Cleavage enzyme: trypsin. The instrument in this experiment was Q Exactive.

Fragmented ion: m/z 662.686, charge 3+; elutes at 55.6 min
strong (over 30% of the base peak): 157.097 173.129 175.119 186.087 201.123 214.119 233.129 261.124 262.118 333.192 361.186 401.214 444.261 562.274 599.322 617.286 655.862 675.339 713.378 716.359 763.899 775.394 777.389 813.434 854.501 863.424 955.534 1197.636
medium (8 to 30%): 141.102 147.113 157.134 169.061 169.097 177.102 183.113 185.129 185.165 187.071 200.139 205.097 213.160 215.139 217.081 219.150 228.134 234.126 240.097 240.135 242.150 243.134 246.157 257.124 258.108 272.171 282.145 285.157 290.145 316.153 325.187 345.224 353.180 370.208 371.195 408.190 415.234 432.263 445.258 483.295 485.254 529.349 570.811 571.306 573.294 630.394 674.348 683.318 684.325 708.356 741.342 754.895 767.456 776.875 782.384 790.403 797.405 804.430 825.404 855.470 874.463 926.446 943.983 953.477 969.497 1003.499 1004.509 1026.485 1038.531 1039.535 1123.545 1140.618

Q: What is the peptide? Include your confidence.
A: VGGFVTDLGGQTSHTAIVAR (high)

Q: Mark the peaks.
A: 157.097 b2, 175.119 y1, 214.119 b3, 228.134 internal-LGG, 246.157 y2, 262.118 internal-GGF, 316.153 internal-VTD, 333.192 a4, 345.224 y3, 361.186 b4, 529.349 y5, 570.811 y11++, 599.322 y12++, 630.394 y6, 655.862 y13++, 713.378 y14++, 754.895 y15-H2O++, 763.899 y15++, 767.456 y7, 804.430 y16-H2O++, 813.434 y16++, 943.983 y19++, 955.534 y9, 1140.618 y11, 1197.636 y12

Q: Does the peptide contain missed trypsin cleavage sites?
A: The peptide contains none.

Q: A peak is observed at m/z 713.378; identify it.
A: The signal at m/z 713.378 is annotated y14++: the last 14 residues (DLGGQTSHTAIVAR), charge 2+.

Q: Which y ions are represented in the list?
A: y1, y2, y3, y5, y6, y7, y9, y11, y12, y13, y14, y15, y16 and y19.

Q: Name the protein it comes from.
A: Phosphoenolpyruvate-protein phosphotransferase (ptsI, Q1CY71), residues 186 to 205.